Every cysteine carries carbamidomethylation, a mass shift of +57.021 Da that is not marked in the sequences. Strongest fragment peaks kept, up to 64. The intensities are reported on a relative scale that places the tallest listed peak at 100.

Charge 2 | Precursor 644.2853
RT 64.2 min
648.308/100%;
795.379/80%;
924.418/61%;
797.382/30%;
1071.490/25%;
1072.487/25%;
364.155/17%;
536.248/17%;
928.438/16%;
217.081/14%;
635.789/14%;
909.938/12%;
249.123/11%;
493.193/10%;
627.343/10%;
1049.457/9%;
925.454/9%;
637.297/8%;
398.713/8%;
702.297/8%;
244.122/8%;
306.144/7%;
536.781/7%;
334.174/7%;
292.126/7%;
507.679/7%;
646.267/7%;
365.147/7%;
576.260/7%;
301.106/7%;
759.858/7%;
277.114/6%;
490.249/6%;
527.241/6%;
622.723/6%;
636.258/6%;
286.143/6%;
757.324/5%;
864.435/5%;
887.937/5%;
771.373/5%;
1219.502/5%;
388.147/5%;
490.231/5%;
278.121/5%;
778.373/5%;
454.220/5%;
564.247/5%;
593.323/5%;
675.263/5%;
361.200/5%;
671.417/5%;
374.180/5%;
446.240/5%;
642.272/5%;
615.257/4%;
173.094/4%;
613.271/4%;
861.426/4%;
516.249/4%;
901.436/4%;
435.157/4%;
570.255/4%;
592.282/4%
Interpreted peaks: 361.200 y2+; 490.249 y3+; 648.308 y5+; 795.379 y6+; 924.418 y7+; 1071.490 y8+; 536.248 y8++; 217.081 b2+; 364.155 b3+; 493.193 b4+; 527.241 y8-H2O++; 306.144 int. FGT; 1072.487 y8+ 13C
Candidate: SEFEFGTEWR
ID confidence: 99%
Modified residues: none
Molecular formula: C59H78N14O19
Precursor mass error: -0.6 ppm
Explained intensity: 51%
Bond coverage: 6 of 9
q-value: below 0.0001
Organism: Flavobacterium johnsoniae
Precursor neutral mass: 1286.556 Da

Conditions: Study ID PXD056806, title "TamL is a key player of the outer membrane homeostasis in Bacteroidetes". The material is from Flavobacterium johnsoniae. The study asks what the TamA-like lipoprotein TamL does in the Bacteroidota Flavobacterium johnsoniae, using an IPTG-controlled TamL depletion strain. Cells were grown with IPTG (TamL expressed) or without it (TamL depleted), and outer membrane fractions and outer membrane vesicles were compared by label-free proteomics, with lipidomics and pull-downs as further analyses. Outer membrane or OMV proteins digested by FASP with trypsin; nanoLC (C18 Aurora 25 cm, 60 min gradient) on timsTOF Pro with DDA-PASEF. Proteolysis: trypsin. For these measurements the instrument was timsTOF Pro.